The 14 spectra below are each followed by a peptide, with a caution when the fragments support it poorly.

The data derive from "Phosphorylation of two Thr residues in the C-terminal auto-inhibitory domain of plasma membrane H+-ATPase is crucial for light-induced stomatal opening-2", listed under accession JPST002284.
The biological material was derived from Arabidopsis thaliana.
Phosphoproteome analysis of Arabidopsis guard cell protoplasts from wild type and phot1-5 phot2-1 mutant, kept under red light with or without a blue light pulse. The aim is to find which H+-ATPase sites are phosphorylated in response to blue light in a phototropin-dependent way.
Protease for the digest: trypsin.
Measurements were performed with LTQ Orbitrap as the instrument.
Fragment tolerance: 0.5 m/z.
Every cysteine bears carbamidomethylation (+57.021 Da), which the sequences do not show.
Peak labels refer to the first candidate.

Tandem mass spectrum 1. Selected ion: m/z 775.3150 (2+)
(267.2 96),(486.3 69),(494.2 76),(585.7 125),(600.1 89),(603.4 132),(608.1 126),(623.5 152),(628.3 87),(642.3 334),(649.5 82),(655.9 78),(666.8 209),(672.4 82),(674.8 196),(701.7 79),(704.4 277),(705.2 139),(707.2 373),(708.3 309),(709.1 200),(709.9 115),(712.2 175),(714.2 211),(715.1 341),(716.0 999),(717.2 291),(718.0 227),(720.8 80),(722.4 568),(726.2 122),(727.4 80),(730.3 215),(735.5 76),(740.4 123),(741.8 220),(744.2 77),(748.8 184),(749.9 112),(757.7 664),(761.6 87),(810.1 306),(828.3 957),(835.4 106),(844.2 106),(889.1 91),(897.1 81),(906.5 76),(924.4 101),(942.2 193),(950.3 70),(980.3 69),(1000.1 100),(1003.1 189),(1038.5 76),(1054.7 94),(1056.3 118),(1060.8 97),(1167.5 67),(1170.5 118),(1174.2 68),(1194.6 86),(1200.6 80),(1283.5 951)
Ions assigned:
- y2+ +FT, 267.2
- y4+ +NL, 494.2
- y6+ +NN, 722.4
- y7+ +I, 835.4
- y10+ +PM[Oxidation]D, 1194.6
- b5+, 600.1
- b6+ +D, 715.1
- b7+ +I, 828.3
- b8+ +N, 942.2
- b9+ +N, 1056.3
- b10+ +N, 1170.5
- b11+ +L, 1283.5
- y6-H2O+, 704.4
- b7-H3PO4+, 730.3
- b8-H2O+, 924.4
- b9-H2O+, 1038.5
- y6-H2O+ M+1, 705.2
Ranking: {"TSS[Phospho]PM[Oxidation]DINNNLFT": "medium, 75%", "TS[Phospho]SPM[Oxidation]DINNNLFT": "very low, 20%"}
The fragments leave the site open.

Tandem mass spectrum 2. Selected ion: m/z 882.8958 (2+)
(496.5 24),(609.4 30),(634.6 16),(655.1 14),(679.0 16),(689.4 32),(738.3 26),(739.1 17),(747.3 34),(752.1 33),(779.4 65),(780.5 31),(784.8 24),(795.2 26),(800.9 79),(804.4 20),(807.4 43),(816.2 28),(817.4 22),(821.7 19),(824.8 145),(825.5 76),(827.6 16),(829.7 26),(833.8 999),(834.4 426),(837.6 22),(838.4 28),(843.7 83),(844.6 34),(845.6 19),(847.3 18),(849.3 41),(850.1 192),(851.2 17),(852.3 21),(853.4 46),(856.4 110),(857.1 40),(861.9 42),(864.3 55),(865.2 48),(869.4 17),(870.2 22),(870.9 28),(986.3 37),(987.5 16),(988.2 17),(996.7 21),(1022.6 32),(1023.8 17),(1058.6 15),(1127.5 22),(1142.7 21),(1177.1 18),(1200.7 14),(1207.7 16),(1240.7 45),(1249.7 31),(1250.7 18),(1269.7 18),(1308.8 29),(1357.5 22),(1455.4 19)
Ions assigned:
- y4+, 609.4
- y6+ +GL, 779.4
- y8+ +QD, 1022.6
- y11+ +TGK, 1308.8
- y12++ +S[Phospho], 738.3
- b9+, 986.3
- y12-H3PO4++, 689.4
- b8-H2O+, 853.4
- b11-H3PO4+, 1058.6
- b13-H3PO4+, 1357.5
- precursor-H3PO4++, 833.8
- y6+ M+1, 780.5
Ranking: {"SSDS[Phospho]TGKQDGLLWYK": "fairly high, 90%", "S[Phospho]SDSTGKQDGLLWYK": "very low, 5%"}
The fragments leave the site open.

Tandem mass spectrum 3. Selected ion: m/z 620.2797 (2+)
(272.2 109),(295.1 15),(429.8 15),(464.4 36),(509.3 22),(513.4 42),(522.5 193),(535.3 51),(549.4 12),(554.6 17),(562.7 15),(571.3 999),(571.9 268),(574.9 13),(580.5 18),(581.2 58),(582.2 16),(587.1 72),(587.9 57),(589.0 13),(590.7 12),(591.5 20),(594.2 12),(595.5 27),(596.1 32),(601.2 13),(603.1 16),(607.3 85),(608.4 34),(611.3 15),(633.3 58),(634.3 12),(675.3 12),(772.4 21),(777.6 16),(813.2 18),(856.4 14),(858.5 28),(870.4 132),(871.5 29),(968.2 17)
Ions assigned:
- y2+ +PR, 272.2
- y5+ +PPS[Phospho], 633.3
- y7+ +PK, 858.5
- y8++ +S[Phospho], 513.4
- b5+, 607.3
- y5-H3PO4+, 535.3
- y8-H3PO4++, 464.4
- b5-H3PO4+, 509.3
- b8-H3PO4+, 870.4
- precursor-H3PO4++, 571.3
- b5+ M+1, 608.4
- y5+ M+1, 634.3
- b8-H3PO4+ M+1, 871.5
Ranking: {"TLS[Phospho]PKPPS[Phospho]PR": "fairly high, 85%"}

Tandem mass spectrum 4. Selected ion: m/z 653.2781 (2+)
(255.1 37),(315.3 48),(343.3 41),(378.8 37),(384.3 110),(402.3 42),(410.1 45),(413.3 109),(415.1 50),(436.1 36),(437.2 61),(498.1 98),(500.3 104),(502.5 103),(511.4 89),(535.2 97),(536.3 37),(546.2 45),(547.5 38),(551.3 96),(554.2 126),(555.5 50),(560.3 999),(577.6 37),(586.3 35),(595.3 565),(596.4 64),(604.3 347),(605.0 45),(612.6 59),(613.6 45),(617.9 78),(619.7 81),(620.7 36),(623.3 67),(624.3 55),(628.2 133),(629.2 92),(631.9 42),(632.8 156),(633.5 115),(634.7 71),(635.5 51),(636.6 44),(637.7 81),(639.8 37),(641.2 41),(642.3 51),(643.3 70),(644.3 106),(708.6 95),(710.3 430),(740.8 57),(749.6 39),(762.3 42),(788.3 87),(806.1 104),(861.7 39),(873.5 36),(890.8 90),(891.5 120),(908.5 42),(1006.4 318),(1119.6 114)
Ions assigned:
- y3+ +S[Phospho]AR, 413.3
- y4+ +S, 500.3
- y6+ +PL, 710.3
- y7+ +T[Phospho], 891.5
- y8+ +D, 1006.4
- y9+ +L, 1119.6
- y9++, 560.3
- b4+, 415.1
- y3-H3PO4+, 315.3
- y4-H3PO4+, 402.3
- y6-H3PO4+, 612.6
- y7-H2O+, 873.5
- y8-H3PO4+, 908.5
- y9-H3PO4++, 511.4
- y9-H2O++, 551.3
- b6-H3PO4+, 595.3
- b7-H3PO4+, 708.6
- b7-H2O+, 788.3
- precursor-H3PO4++, 604.3
- precursor-H2O++, 644.3
Ranking: {"SVLDT[Phospho]PLSS[Phospho]AR": "medium, 80%", "SVLDT[Phospho]PLS[Phospho]SAR": "very low, 15%"}
The fragments leave the site open.

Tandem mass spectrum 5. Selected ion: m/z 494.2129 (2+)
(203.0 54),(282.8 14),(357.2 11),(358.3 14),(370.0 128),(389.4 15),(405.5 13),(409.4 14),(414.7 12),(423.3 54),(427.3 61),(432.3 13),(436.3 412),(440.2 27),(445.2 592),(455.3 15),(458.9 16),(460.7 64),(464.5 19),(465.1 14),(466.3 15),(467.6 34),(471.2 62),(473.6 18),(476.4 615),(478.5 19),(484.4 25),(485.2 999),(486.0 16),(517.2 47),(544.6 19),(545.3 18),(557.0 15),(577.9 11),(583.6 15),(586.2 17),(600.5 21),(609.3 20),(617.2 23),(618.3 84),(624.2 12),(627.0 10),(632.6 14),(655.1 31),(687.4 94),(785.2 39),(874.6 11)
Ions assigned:
- y2+ +PS, 203.0
- y3+ +S[Phospho], 370.0
- y4+ +T, 471.2
- b4+, 517.2
- b5+ +T, 618.3
- b6+ +S[Phospho], 785.2
- b6-H3PO4+, 687.4
- precursor-H3PO4++, 445.2
- precursor-H2O++, 485.2
Ranking: {"QLFQTS[Phospho]PS": "fairly high, 95%"}

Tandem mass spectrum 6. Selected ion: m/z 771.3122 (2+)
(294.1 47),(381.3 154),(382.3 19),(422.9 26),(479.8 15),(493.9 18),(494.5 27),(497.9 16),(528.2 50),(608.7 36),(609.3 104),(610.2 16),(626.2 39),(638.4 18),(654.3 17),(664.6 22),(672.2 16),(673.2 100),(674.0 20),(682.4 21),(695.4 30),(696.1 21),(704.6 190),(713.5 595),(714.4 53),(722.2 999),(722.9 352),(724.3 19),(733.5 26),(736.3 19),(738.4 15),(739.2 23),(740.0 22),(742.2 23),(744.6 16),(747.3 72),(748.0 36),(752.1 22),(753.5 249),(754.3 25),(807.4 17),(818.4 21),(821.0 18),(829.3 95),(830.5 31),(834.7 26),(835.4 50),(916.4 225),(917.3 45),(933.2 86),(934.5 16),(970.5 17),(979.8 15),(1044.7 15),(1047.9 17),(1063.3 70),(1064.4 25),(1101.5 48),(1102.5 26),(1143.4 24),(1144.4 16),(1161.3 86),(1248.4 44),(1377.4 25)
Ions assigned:
- y2+ +FK, 294.1
- y3+ +S, 381.3
- y5+ +DL, 609.3
- y7+ +GY, 829.3
- y8+ +S, 916.4
- y10+ +GQ, 1101.5
- b6+, 626.2
- b9+ +SGY, 933.2
- b11+ +DL, 1161.3
- b12+ +S, 1248.4
- y13-H3PO4++, 673.2
- b4-H2O+, 422.9
- b6-H3PO4+, 528.2
- b7-NH3+, 696.1
- b8-H3PO4+, 672.2
- b9-H3PO4+, 835.4
- b11-H3PO4+, 1063.3
- b11-H2O+, 1143.4
- b13-H2O+, 1377.4
- a8+, 742.2
- precursor-H3PO4++, 722.2
- y3+ M+1, 382.3
- y5+ M+1, 610.2
- y7+ M+1, 830.5
- y8+ M+1, 917.3
- b11-H3PO4+ M+1, 1064.4
- y10+ M+1, 1102.5
Ranking: {"[Acetyl]-GS[Phospho]SSGQSGYDLSFK": "medium, 80%", "[Acetyl]-GSS[Phospho]SGQSGYDLSFK": "very low, 10%", "[Acetyl]-GSSS[Phospho]GQSGYDLSFK": "very low, 5%"}
The fragments leave the site open.

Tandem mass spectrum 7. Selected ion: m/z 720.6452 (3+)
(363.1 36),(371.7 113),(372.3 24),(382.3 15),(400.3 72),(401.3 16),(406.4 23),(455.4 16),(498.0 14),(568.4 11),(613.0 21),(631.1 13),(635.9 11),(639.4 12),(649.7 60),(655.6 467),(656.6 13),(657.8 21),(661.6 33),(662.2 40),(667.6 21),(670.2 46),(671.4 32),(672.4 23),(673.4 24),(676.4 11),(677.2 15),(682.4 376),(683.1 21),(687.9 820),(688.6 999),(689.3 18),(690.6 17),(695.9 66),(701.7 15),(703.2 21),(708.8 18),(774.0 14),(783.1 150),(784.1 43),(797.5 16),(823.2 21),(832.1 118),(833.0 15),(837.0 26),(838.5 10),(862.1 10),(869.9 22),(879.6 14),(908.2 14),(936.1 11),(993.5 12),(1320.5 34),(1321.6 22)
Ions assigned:
- y7++, 371.7
- y15++, 832.1
- y8-H3PO4++, 406.4
- y12-H3PO4++, 613.0
- y15-H3PO4++, 783.1
- b4-H3PO4+, 400.3
- b12-H3PO4+, 1320.5
- precursor-H3PO4+++, 687.9
- b4-H3PO4+ M+1, 401.3
- b12-H3PO4+ M+1, 1321.6
Ranking: {"SRSS[Phospho]PENGQVES[Phospho]PGSIGRR": "low, 55%", "S[Phospho]RSSPENGQVES[Phospho]PGSIGRR": "very low, 30%", "SRS[Phospho]SPENGQVES[Phospho]PGSIGRR": "very low, 10%"}
The fragments leave the site open.

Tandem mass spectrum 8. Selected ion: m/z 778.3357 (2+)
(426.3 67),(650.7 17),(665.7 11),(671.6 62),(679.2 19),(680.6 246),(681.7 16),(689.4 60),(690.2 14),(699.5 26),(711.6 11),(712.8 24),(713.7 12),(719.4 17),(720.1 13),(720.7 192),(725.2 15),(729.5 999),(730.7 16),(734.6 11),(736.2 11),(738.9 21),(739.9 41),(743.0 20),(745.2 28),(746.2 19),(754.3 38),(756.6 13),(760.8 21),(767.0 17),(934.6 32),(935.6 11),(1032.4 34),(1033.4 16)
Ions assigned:
- y4+, 426.3
- y6+ +SS[Phospho], 680.6
- y12++, 699.5
- b10-H3PO4+, 1032.4
- precursor-H3PO4++, 729.5
- y6+ M+1, 681.7
- b10-H3PO4+ M+1, 1033.4
Ranking: {"TGPS[Phospho]LSRPSS[Phospho]PGPR": "very low, 30%", "TGPSLS[Phospho]RPSS[Phospho]PGPR": "very low, 25%", "TGPSLSRPS[Phospho]S[Phospho]PGPR": "very low, 20%", "TGPS[Phospho]LSRPS[Phospho]SPGPR": "very low, 5%"}
The fragments leave the site open.

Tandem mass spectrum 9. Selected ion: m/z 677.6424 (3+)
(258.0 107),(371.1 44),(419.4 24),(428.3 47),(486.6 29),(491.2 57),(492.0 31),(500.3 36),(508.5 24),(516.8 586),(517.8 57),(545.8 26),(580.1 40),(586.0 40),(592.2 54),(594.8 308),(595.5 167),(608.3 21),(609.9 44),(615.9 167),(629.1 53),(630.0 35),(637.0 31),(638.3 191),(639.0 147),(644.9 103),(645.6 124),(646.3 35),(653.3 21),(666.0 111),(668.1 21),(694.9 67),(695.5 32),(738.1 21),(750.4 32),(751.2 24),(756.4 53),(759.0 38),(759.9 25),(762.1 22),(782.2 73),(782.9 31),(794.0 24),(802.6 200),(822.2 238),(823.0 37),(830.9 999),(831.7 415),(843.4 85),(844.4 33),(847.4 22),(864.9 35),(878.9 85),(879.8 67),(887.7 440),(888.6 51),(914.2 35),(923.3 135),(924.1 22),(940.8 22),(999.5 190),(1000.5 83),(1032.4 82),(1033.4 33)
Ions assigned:
- y8+, 1032.4
- y8++, 516.8
- y9++ +R, 594.8
- y10++ +S, 638.3
- y11++ +L, 694.9
- y12++ +Q, 759.0
- y13++ +S, 802.6
- y14++ +G, 830.9
- y15++ +L, 887.7
- y16++ +A, 923.3
- y16+++, 615.9
- b3+ +DAA, 258.0
- b4+ +L, 371.1
- b5+ +G, 428.3
- b8+ +SQL, 756.4
- b9+ +S, 843.4
- b10+ +R, 999.5
- y7-H3PO4++, 419.4
- y9-H3PO4++, 545.8
- y15-NH3++ or y15-H2O++, 878.9
- b9+ M+1, 844.4
- b10+ M+1, 1000.5
- y8+ M+1, 1033.4
Ranking: {"DAALGSQLSRPAS[Phospho]CNTFR": "medium, 80%", "DAALGSQLSRPASCNT[Phospho]FR": "very low, 20%"}
The fragments leave the site open.

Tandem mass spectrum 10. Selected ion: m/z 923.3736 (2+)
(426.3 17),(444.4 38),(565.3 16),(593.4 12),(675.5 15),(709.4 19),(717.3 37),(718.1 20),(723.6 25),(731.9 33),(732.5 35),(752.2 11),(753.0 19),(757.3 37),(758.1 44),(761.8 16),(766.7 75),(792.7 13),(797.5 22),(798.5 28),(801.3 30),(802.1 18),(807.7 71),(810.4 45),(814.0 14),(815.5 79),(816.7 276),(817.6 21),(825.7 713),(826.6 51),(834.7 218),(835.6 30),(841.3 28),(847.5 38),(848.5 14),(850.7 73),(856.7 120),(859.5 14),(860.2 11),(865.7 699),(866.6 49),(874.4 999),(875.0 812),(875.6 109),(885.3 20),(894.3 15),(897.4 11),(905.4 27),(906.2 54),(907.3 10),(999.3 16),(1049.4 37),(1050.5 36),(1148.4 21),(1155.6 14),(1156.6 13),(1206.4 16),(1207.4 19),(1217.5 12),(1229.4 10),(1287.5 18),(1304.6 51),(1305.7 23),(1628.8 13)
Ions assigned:
- y4+, 444.4
- y7+ +VSS[Phospho], 797.5
- y13++, 731.9
- y14++ +S[Phospho], 815.5
- b7+, 847.5
- b9+ +SD, 1049.4
- b10+ +V, 1148.4
- y14-H3PO4++, 766.7
- b6-H3PO4+, 593.4
- b12-H3PO4+, 1304.6
- precursor-H3PO4++, 874.4
- b7+ M+1, 848.5
- b12-H3PO4+ M+1, 1305.7
Ranking: {"SES[Phospho]LGHRSDVSS[Phospho]PEAK": "medium, 75%", "SES[Phospho]LGHRSDVS[Phospho]SPEAK": "very low, 15%", "S[Phospho]ESLGHRSDVSS[Phospho]PEAK": "very low, 5%"}
The fragments leave the site open.

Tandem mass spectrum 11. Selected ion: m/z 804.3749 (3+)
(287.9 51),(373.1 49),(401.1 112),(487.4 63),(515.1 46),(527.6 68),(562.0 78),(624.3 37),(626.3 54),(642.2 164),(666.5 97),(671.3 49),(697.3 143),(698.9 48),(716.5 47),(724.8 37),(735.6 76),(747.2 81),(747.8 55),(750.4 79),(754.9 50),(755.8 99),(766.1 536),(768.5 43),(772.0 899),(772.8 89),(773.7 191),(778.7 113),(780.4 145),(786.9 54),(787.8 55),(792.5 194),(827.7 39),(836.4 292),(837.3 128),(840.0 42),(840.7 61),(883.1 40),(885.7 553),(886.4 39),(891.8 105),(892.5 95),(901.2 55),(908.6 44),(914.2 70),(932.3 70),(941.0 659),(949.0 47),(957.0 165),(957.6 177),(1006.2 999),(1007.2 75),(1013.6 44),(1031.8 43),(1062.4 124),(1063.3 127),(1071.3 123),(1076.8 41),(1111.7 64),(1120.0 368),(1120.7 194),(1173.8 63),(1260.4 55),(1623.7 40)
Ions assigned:
- y4+, 487.4
- y6+ +PL, 697.3
- y14++, 773.7
- y16++ +GS[Phospho], 885.7
- y18++ +LQ, 1006.2
- y20++ +DI, 1120.0
- y20+++, 747.2
- b3+ +ATD, 287.9
- b4+ +I, 401.1
- b6+ +LQ, 642.2
- y7-H3PO4+, 780.4
- y11-H3PO4++, 562.0
- y12-H3PO4++, 626.3
- y12-H2O++, 666.5
- y16-H3PO4++, 836.4
- y18-H3PO4++, 957.0
- y19-H3PO4++, 1013.6
- y20-H3PO4++, 1071.3
- b6-H2O+, 624.3
- b12-H2O+, 1260.4
- b18-H3PO4++, 914.2
- b10+ or y19++, 1062.4
- precursor-H3PO4+++, 772.0
Ranking: {"ATDILQGS[Phospho]PVESGPTT[Phospho]PLPDKK": "low, 50%", "ATDILQGS[Phospho]PVES[Phospho]GPTTPLPDKK": "low, 40%", "ATDILQGS[Phospho]PVESGPT[Phospho]TPLPDKK": "very low, 5%"}
The fragments leave the site open.

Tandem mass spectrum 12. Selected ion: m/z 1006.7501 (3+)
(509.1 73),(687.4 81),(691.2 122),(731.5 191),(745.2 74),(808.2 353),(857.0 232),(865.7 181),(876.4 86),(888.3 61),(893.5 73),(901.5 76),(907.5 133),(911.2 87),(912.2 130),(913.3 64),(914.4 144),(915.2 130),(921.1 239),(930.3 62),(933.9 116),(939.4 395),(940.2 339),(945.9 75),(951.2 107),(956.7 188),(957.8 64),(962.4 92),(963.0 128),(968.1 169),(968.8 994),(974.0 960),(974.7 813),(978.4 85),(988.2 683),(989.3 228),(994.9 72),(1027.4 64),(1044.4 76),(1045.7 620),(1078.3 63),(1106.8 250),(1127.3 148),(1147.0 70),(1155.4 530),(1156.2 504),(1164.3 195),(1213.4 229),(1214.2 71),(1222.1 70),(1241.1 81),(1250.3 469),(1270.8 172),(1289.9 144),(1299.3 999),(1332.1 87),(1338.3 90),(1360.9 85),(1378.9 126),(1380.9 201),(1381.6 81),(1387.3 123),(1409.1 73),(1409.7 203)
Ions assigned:
- y6+, 731.5
- y9++ +ATL, 509.1
- y12++ +DEI, 687.4
- y13++ +D, 745.2
- y15++ +GS[Phospho], 857.0
- y16++ +D, 914.4
- y17++ +F, 988.2
- y18++ +D, 1045.7
- y19++ +Y, 1127.3
- y20++ +G, 1155.4
- y21++ +D, 1213.4
- y22++ +D, 1270.8
- y23++ +G, 1299.3
- y24++ +Y, 1380.9
- y24+++, 921.1
- y25++ +G, 1409.1
- b10+, 1044.4
- b25++, 1387.3
- y15-H3PO4++, 808.2
- y19-H3PO4++, 1078.3
- y20-H3PO4++, 1106.8
- y21-H3PO4++, 1164.3
- y23-H3PO4++, 1250.3
- y24-H3PO4+++, 888.3
- b7-H2O+, 691.2
- b9-H2O+, 911.2
- b10-NH3+, 1027.4
- b25-H3PO4++, 1338.3
- precursor-H3PO4+++, 974.0
Ranking: {"SNGYGDDGYDFDGS[Phospho]DDEIATLKVEEVK": "fairly high, 95%"}

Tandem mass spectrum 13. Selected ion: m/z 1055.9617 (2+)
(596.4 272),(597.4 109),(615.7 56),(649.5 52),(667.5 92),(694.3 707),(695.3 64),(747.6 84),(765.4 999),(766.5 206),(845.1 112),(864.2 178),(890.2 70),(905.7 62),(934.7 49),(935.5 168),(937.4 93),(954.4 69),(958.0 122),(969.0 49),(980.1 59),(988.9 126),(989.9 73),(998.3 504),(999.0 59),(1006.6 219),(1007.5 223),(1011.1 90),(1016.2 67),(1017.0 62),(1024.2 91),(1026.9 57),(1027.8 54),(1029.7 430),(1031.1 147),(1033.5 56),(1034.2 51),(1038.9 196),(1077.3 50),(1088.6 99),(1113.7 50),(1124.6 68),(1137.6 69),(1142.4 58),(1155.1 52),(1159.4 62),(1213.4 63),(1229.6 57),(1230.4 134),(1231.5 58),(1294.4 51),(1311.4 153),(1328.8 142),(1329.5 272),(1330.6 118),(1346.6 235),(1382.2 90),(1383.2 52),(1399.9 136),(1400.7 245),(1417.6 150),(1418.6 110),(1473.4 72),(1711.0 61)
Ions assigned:
- y6+, 694.3
- y7+ +A, 765.4
- y8+ +V, 864.2
- y9+ +A, 935.5
- y10+ +A, 1006.6
- b14+, 1346.6
- b15+ +A, 1417.6
- y7-H3PO4+, 667.5
- b12-NH3+, 1159.4
- b13-H2O+, 1229.6
- b13-NH3+, 1230.4
- b14-H2O+, 1328.8
- b14-NH3+, 1329.5
- b15-NH3+, 1400.7
- y6-H3PO4+ or y12++, 596.4
- y6+ M+1, 695.3
- b13-NH3+ M+1, 1231.5
- b14-NH3+ M+1, 1330.6
- b15+ M+1, 1418.6
Ranking: {"QWSGDSGTTNAAAVAPSS[Phospho]PAR": "medium, 75%", "QWSGDSGTTNAAAVAPS[Phospho]SPAR": "very low, 15%"}
The fragments leave the site open.

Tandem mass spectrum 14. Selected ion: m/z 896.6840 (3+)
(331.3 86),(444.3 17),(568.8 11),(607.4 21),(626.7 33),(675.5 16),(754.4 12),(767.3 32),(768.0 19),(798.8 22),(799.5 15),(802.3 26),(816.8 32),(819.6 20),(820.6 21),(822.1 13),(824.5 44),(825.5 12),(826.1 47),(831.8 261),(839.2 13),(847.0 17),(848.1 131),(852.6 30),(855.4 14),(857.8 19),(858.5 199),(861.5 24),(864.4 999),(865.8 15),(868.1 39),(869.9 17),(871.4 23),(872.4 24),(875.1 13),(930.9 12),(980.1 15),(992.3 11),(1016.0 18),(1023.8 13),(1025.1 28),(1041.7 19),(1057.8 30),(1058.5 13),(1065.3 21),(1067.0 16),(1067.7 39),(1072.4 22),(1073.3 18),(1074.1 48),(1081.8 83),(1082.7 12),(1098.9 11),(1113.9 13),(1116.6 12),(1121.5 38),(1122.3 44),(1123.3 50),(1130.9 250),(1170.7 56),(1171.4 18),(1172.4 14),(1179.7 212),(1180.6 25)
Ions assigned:
- y3+ +PSK, 331.3
- y5+ +YI, 607.4
- y14++, 831.8
- y18++, 1072.4
- y21+++ +VES, 820.6
- b21++, 1179.7
- b23+++ +PS, 848.1
- b13-H3PO4++, 626.7
- b15-H3PO4++, 767.3
- b17-H3PO4++, 868.1
- b20-H3PO4++, 1074.1
- b21-H3PO4++, 1130.9
- precursor-H3PO4+++, 864.4
Ranking: {"GGDVESGKS[Phospho]EHADS[Phospho]DSDTFYIPSK": "fairly high, 90%"}